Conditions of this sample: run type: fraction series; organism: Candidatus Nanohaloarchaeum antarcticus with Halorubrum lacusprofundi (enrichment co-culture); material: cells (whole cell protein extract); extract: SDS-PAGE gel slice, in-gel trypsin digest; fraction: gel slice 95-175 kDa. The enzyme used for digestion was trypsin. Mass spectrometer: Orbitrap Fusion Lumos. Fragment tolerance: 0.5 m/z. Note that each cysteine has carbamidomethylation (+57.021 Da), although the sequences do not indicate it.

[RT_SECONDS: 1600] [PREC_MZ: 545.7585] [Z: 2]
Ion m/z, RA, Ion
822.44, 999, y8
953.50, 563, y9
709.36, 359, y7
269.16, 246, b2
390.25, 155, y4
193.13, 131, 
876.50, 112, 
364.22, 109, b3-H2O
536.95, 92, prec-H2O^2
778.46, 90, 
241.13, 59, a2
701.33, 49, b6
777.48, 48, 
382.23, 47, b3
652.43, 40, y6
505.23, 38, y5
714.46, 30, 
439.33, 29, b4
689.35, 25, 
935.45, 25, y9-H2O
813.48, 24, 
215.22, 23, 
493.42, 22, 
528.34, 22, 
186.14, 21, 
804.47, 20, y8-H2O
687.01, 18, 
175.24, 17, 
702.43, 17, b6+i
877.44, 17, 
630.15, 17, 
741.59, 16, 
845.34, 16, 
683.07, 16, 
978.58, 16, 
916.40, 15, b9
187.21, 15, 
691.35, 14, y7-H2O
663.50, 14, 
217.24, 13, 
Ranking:
  HMLGFDSGAR (prob. 99%)
Monoisotopic mass: 1089.5026 Da; Precursor mass error: -0.1 ppm; Matched intensity: 80%; Precursor neutral mass: 1089.502 Da; Residues whose order the peaks leave open: S7-A9